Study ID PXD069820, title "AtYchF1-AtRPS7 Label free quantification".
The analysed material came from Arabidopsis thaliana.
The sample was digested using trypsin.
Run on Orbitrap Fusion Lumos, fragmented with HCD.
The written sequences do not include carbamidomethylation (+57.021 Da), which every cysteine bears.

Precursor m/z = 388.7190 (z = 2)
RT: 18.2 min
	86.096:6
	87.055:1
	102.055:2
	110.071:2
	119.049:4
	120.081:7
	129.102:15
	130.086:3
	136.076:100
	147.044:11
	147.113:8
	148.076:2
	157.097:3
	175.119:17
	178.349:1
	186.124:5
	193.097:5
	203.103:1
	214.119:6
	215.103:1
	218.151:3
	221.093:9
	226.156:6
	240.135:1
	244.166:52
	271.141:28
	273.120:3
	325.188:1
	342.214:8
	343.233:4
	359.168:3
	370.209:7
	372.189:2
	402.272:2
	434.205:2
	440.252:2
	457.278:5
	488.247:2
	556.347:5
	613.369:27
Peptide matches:
- YGVNVPK - very high
Modified residues: none; Molecular formula: C36H57N9O10; Theoretical neutral mass: 775.4228 Da; Share of listed intensity explained: 78%; Backbone bonds with an ion: 6 of 6; Precursor neutral mass: 775.423 Da
Ions assigned:
- 136.076: imm. Y
- 244.166: y2
- 271.141: int(GVN)
- 613.369: y6
- 129.102: y1-H2O
- 221.093: b2
- 147.113: y1
- 370.209: int(GVNV)
- 226.156: y2-H2O
- 214.119: int(VN)
- 556.347: y5
- 193.097: a2
- 457.278: y4
- 186.124: int(VN-CO)
- 343.233: y3
- 130.086: y1-NH3
- 157.097: int(GV)
- 434.205: b4
- 440.252: y4-NH3
- 87.055: imm. N